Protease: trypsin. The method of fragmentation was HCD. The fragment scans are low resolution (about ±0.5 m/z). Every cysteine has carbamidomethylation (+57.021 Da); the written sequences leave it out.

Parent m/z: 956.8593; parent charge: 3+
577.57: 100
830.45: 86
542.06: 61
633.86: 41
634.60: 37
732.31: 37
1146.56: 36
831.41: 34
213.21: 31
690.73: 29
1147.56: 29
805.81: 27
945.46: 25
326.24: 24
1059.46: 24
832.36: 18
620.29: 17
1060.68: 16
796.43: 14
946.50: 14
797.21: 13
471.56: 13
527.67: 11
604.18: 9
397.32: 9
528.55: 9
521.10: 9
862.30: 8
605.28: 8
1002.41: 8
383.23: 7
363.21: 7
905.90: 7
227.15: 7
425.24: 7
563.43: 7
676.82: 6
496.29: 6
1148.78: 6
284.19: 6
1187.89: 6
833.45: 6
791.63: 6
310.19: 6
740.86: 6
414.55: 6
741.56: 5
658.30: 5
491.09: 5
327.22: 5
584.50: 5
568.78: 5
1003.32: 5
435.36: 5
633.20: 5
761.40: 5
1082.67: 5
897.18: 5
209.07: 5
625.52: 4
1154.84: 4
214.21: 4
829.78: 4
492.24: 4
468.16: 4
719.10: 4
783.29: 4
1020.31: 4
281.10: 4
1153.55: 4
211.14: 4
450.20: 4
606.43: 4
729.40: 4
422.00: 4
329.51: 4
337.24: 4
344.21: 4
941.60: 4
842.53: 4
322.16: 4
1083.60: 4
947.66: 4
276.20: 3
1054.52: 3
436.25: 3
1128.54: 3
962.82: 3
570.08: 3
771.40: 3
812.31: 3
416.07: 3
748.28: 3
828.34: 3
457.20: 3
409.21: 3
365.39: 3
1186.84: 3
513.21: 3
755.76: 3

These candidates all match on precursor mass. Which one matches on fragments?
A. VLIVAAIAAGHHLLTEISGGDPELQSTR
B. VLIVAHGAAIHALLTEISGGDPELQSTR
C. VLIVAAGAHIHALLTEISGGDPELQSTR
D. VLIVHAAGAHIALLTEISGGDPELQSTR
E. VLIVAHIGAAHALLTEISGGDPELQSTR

B - VLIVAHGAAIHALLTEISGGDPELQSTR.

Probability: 99%
Assignments:
276.20: y2
363.21: y3
830.45: y7
945.46: y8
1002.41: y9
1059.46: y10
1146.56: y11
213.21: b2
326.24: b3
425.24: b4
496.29: b5
761.40: b8
1082.67: b11
542.06: b11^2+
577.57: b12^2+
633.86: b13^2+
690.73: b14^2+
805.81: b16^2+
862.30: b17^2+
1128.54: y11-H2O
796.43: b16-H2O^2+
397.32: a4
604.18: b18^3+ or y5
831.41: y7 iso1
946.50: y8 iso1
1003.32: y9 iso1
1083.60: b11 iso1
1147.56: y11 iso1